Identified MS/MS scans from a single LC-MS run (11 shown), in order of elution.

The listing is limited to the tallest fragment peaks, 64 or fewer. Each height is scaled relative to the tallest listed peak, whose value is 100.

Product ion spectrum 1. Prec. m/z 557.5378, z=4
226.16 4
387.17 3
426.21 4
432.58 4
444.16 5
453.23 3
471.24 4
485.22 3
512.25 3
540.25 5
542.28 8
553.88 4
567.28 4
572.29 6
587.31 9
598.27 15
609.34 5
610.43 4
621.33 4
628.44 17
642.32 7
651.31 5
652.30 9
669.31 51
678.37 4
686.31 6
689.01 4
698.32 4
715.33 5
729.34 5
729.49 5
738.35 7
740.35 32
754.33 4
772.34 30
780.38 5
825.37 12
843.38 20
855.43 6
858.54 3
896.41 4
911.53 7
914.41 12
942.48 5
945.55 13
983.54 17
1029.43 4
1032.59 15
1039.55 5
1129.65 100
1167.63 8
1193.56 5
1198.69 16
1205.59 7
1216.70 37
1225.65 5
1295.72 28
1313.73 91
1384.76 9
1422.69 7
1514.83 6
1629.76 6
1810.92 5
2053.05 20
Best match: SSPKAEDGAAPSPSSETPKKKK, 99%
Cleavages seen: 13 of 21
Matched peaks: {"y(10)": 1129.65, "y(12)": 1313.73, "y(11)": 1216.70, "b(8)": 772.34, "y(12)-H2O": 1295.72, "b(9)": 843.38, "y(20)": 2053.05, "y(5)": 628.44, "y(11)-H2O": 1198.69, "b(13)++": 598.27, "y(9)": 1032.59, "y(8)": 945.55, "b(10)": 914.41, "b(9)-H2O": 825.37, "y(13)": 1384.76, "b(7)": 715.33, "y(18)-NH3": 1810.92, "y(6)": 729.49, "b(5)": 471.24, "b(7)-NH3": 698.32, "internal-PK": 226.16, "b(10)-H2O": 896.41, "b(8)-H2O": 754.33, "b(5)-H2O": 453.23, "y(7)": 858.54}

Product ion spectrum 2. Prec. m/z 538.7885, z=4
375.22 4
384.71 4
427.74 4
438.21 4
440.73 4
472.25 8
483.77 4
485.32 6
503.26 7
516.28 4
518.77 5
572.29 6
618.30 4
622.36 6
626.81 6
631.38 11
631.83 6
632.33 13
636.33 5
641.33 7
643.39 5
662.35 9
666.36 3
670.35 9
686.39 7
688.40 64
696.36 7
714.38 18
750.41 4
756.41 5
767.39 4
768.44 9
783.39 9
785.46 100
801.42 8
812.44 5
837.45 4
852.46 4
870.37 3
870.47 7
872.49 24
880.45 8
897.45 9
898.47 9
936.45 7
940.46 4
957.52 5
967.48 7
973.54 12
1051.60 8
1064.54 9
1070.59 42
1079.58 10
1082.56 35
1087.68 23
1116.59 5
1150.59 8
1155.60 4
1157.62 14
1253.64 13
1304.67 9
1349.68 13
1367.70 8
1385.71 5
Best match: TPRSGKSPSPSPTSPGSLRKQ, 90%
Cleavages seen: 9 of 20
Matched peaks: {"y(7)": 785.46, "y(6)": 688.40, "y(10)": 1070.59, "b(11)": 1082.56, "y(8)": 872.49, "b(7)": 714.38, "y(11)": 1157.62, "b(14)-H2O": 1349.68, "b(13)-NH3++": 632.33, "y(9)": 973.54, "y(5)": 631.38, "b(11)-H2O": 1064.54, "b(9)": 898.47, "y(7)-NH3": 768.44, "y(13)-H2O++": 662.35, "b(14)": 1367.70, "b(9)-H2O": 880.45, "b(7)-H2O": 696.36, "a(9)": 870.47, "a(7)": 686.39, "internal-SLRK": 485.32, "b(13)-H2O++": 631.83, "b(9)-H2O++": 440.73, "y(8)-H2O++": 427.74}

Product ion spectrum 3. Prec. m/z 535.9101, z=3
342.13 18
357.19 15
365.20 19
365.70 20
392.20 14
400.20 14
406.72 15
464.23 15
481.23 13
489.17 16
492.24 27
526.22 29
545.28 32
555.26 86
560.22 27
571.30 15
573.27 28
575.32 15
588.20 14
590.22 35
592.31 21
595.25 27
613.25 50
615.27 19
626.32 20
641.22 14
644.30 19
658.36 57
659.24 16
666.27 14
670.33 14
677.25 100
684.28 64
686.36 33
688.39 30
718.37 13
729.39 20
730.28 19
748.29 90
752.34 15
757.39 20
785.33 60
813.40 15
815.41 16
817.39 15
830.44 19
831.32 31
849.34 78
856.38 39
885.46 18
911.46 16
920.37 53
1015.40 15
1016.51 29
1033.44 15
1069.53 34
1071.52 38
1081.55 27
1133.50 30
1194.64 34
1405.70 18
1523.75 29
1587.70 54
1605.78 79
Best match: HGSKYLATASTM(ox)DHA, 99%
Cleavages seen: 8 of 14
Matched peaks: {"y(6)": 677.25, "y(7)": 748.29, "b(5)-H2O": 555.26, "y(8)": 849.34, "y(7)-CH4SO": 684.28, "y(8)-CH4SO": 785.33, "a(6)": 658.36, "y(9)": 920.37, "y(6)-CH4SO": 613.25, "y(9)-CH4SO": 856.38, "y(5)": 590.22, "b(6)": 686.36, "a(5)": 545.28, "y(8)-H2O": 831.32, "y(5)-CH4SO": 526.22, "b(10)": 1016.51, "b(5)": 573.27, "b(7)": 757.39, "a(7)": 729.39, "y(7)-H2O": 730.28, "y(3)": 342.13, "b(9)-H2O": 911.46, "y(6)-H2O": 659.24, "y(4)": 489.17, "y(10)": 1033.44, "b(4)-H2O": 392.20}

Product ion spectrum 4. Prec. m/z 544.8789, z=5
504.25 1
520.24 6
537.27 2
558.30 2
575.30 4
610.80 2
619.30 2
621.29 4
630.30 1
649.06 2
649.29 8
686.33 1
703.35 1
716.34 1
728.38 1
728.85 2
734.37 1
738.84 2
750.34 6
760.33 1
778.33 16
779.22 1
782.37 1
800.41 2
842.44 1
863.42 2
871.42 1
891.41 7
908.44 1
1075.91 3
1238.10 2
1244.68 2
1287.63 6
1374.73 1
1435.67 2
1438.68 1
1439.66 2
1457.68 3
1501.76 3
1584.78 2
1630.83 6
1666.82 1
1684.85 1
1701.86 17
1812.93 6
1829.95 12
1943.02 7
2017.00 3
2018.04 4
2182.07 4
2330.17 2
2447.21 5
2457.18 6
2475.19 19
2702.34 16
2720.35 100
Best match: SRFEEEIKAEQEERKKQAEEVK, 99%
Cleavages seen: 14 of 21
Matched peaks: {"precursor": 2720.35, "b(20)": 2475.19, "y(14)": 1701.86, "b(6)": 778.33, "y(15)": 1829.95, "b(5)": 649.29, "y(16)": 1943.02, "b(7)": 891.41, "a(6)": 750.34, "b(21)++": 1287.63, "b(20)-H2O": 2457.18, "y(13)": 1630.83, "b(4)": 520.24, "y(15)-NH3": 1812.93, "a(20)": 2447.21, "y(5)": 575.30, "b(16)": 2018.04, "a(5)": 621.29, "y(12)": 1501.76, "a(7)": 863.42, "y(10)": 1244.68, "b(20)++": 1238.10, "y(19)": 2330.17, "b(9)-NH3++": 537.27, "b(12)++": 738.84, "y(14)-H2O++": 842.44, "y(6)": 703.35, "b(6)-H2O": 760.33, "y(6)-NH3": 686.33, "y(14)-NH3": 1684.85, "y(4)": 504.25, "y(18)+++": 734.37}

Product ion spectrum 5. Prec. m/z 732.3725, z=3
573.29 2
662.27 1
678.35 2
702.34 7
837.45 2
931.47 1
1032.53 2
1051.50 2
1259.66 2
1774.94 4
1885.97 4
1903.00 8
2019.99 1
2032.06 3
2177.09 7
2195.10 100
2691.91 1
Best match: YEQTSAKELITTKETAPER, 90%
Cleavages seen: 8 of 18
Matched peaks: {"precursor": 2195.10, "y(17)": 1903.00, "y(6)": 702.34, "y(16)": 1774.94, "y(17)-NH3": 1885.97, "y(18)": 2032.06, "y(5)": 573.29, "y(15)++": 837.45, "y(9)": 1032.53, "y(8)": 931.47, "b(6)-H2O": 662.27}

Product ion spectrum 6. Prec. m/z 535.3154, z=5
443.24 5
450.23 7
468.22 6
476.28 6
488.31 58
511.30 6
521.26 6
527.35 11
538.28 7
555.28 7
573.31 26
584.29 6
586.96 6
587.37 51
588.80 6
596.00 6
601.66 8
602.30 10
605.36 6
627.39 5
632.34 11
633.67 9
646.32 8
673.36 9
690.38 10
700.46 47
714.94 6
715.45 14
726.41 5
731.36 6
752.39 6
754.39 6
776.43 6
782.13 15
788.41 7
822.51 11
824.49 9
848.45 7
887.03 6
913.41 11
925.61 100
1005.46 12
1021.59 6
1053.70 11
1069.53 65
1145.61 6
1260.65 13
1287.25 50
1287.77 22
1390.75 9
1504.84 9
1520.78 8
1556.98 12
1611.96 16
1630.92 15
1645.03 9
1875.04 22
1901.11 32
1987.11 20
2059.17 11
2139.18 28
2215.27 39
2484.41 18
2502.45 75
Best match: VASAKSEVKESKDFIKPKLVTVIR, 99%
Cleavages seen: 14 of 23
Matched peaks: {"y(8)": 925.61, "y(22)": 2502.45, "y(4)": 488.31, "y(5)": 587.37, "y(23)++": 1287.25, "y(6)": 700.46, "y(16)": 1901.11, "y(23)++ isotope": 1287.77, "y(22)-H2O": 2484.41, "y(20)+++": 782.13, "y(13)": 1556.98, "y(14)++": 822.51, "y(9)": 1053.70, "y(9)++": 527.35, "b(7)": 673.36, "y(15)++": 887.03, "y(12)++": 714.94, "b(8)-H2O": 754.39}

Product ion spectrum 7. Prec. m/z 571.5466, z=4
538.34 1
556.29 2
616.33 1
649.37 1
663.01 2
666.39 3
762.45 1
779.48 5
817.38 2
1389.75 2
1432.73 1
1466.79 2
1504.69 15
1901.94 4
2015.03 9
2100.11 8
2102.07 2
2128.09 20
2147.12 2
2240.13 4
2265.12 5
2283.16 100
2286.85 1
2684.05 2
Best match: YSPRTPDRVSETDIQRLLH, 90%
Cleavages seen: 7 of 18
Matched peaks: {"precursor": 2283.16, "b(18)": 2128.09, "b(13)": 1504.69, "b(17)": 2015.03, "a(18)": 2100.11, "y(6)": 779.48, "b(16)": 1901.94, "y(5)": 666.39, "b(7)": 817.38, "y(18)-H2O": 2102.07, "y(12)": 1466.79, "y(5)-NH3": 649.37, "y(4)": 538.34, "y(6)-NH3": 762.45}

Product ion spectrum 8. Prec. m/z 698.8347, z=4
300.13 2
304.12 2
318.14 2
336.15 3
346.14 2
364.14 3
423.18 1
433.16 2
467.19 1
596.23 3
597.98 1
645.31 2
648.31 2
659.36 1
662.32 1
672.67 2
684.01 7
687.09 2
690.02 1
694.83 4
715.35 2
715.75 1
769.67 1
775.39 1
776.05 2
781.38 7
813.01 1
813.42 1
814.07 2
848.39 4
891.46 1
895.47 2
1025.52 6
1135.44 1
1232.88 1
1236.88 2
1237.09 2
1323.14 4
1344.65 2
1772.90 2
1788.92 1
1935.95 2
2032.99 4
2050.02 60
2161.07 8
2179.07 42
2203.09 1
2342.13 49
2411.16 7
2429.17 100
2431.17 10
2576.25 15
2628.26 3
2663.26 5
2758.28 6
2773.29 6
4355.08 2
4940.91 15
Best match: (ac)-SSFSYEPYFSTSYKRRYVETPR, 90%
Cleavages seen: 7 of 21
Matched peaks: {"y(19)": 2429.17, "y(16)": 2050.02, "y(18)": 2342.13, "y(17)": 2179.07, "y(20)": 2576.25, "y(17)-H2O": 2161.07, "y(19)-H2O": 2411.16, "y(18)+++": 781.38, "y(16)+++": 684.01, "y(16)++": 1025.52, "y(21)": 2663.26, "y(16)-NH3": 2032.99, "y(21)-H2O++": 1323.14, "b(3)": 364.14, "a(3)": 336.15, "b(5)-H2O": 596.23, "b(4)-H2O": 433.16, "y(14)-NH3": 1772.90, "b(3)-H2O": 346.14, "y(14)++": 895.47, "y(15)-NH3": 1935.95, "internal-FSTS": 423.18, "y(13)-NH3++": 813.42}

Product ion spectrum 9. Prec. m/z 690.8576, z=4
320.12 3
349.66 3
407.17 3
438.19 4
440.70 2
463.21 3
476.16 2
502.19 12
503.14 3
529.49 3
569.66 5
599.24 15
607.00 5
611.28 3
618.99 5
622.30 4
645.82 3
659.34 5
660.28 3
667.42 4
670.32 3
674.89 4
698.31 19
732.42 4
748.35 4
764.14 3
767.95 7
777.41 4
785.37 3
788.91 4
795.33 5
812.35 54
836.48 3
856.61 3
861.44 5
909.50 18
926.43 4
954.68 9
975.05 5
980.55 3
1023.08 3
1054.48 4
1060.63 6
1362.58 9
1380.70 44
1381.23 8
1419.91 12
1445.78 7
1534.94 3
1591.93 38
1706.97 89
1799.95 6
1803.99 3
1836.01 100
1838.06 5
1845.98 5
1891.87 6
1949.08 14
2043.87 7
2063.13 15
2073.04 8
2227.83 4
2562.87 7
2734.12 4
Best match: M(ox)PQEPVNIEDGDSYSKVIKRVVLK, 90%
Cleavages seen: 10 of 23
Matched peaks: {"y(16)": 1836.01, "y(15)": 1706.97, "b(7)": 812.35, "y(14)": 1591.93, "b(6)": 698.31, "y(16)-H2O++": 909.50, "y(18)": 2063.13, "b(5)": 599.24, "y(17)": 1949.08, "y(12)": 1419.91, "b(4)": 502.19, "y(8)": 954.68, "y(13)++": 767.95, "y(15)+++": 569.66, "b(7)-NH3": 795.33, "y(17)++": 975.05, "b(8)-CH4SO": 861.44, "b(9)": 1054.48, "b(7)-CH4SO": 748.35, "b(4)-CH4SO": 438.19, "y(13)": 1534.94, "a(6)": 670.32, "y(18)-H2O++": 1023.08}

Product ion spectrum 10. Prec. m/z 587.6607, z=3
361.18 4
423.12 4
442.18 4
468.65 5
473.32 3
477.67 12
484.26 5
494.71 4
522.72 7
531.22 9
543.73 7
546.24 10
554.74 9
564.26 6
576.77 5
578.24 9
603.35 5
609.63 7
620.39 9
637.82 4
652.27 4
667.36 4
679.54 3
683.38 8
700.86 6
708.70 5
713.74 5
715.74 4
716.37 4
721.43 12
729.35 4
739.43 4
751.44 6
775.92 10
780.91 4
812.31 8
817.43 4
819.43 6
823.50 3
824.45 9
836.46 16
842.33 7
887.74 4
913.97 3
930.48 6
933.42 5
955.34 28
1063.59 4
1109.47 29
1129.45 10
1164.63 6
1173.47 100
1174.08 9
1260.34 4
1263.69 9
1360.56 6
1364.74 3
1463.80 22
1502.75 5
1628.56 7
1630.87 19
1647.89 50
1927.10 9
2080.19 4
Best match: LPSVTVTNLDTFGRLK, 99%
Cleavages seen: 11 of 15
Matched peaks: {"y(15)": 1647.89, "y(13)": 1463.80, "y(15)-NH3": 1630.87, "y(7)": 836.46, "y(6)": 721.43, "y(14)++": 775.92, "y(5)": 620.39, "y(15)++": 824.45, "y(11)": 1263.69, "y(10)": 1164.63, "y(7)-NH3": 819.43, "y(5)-NH3": 603.35, "y(9)": 1063.59, "y(12)": 1364.74, "y(4)": 473.32}

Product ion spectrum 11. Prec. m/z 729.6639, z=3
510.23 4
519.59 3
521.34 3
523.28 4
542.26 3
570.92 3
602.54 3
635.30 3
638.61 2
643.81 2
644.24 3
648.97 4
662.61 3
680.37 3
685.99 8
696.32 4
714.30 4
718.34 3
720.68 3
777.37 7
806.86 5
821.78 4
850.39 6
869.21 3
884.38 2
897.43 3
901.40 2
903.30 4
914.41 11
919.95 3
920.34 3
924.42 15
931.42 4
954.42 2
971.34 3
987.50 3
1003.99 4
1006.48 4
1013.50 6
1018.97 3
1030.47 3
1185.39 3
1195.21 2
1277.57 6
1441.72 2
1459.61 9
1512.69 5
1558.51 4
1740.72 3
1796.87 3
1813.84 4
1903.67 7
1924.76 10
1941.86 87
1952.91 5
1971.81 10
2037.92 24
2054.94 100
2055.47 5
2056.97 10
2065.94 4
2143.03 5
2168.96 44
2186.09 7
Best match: SEGIKDFFSM(ox)KPEWENLN, 90%
Cleavages seen: 6 of 17
Matched peaks: {"b(17)": 2054.94, "b(16)": 1941.86, "b(17)-NH3": 2037.92, "b(15)++": 914.41, "b(7)": 777.37, "b(13)": 1512.69, "y(16)-H2O": 1952.91, "internal-FSM(ox)K": 510.23, "b(17)-H2O++": 1018.97, "y(7)": 901.40, "y(7)-NH3": 884.38, "b(11)++": 643.81}

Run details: The sample was obtained from Rattus norvegicus. Fast-scan cyclic voltammetry at carbon microelectrodes was used to co-detect dopamine and met-enkephalin release in rat striatal slices under electrical stimulation of varying parameters. Peptides released from slices were captured on C18 microbeads and analysed by mass spectrometry to validate the enkephalin signals. Recorded for this sample: material: striatal slice releasate; extract: C18 microbead capture. No digest: the peptides were measured without adding a protease. Mass spectrometer: timsTOF Pro 2.